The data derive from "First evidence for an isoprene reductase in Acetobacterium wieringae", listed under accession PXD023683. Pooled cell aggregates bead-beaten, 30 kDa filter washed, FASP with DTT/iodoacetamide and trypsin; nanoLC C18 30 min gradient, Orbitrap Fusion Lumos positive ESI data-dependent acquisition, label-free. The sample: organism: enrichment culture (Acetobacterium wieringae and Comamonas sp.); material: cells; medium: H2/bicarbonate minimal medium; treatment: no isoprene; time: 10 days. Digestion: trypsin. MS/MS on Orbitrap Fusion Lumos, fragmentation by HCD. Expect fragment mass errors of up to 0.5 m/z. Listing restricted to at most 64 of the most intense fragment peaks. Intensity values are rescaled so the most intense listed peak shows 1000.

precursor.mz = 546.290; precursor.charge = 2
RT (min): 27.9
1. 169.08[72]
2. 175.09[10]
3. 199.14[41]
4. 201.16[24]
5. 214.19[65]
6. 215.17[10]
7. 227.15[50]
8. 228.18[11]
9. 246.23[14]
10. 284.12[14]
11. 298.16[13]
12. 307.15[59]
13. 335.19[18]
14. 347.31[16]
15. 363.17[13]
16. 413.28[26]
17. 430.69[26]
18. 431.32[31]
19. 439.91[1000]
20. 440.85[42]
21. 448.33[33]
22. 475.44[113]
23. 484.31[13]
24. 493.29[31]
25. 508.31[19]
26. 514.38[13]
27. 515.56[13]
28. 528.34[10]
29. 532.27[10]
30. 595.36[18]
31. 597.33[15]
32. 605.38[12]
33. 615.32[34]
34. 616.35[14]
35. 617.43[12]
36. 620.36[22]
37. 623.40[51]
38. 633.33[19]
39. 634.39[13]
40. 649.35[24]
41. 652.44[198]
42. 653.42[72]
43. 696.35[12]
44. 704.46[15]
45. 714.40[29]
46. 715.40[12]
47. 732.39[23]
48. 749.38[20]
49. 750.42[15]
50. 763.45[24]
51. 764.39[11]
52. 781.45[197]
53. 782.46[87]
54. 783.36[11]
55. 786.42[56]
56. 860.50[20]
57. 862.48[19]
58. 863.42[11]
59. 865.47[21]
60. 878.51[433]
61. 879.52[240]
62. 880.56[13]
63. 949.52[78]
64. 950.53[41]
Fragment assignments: 448.33 = y4; 652.44 = y6; 781.45 = y7; 878.51 = y8; 439.91 = y8 2+; 949.52 = y9; 475.44 = y9 2+; 214.19 = b3; 431.32 = y4-NH3; 763.45 = y7-H2O; 653.42 = y6 13C; 782.46 = y7 13C; 879.52 = y8 13C; 950.53 = y9 13C
Interpretation: AAAPEGFTTVK
Estimated confidence: 0.99
Next best: -
PTMs: none; Elemental formula: C49H78N12O16; Theoretical neutral mass: 1090.5659 Da; Cleavages seen: 5 of 10; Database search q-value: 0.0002; Observed mass: 1090.565 Da; Stretches of unproven order: G6-F7, T8-K11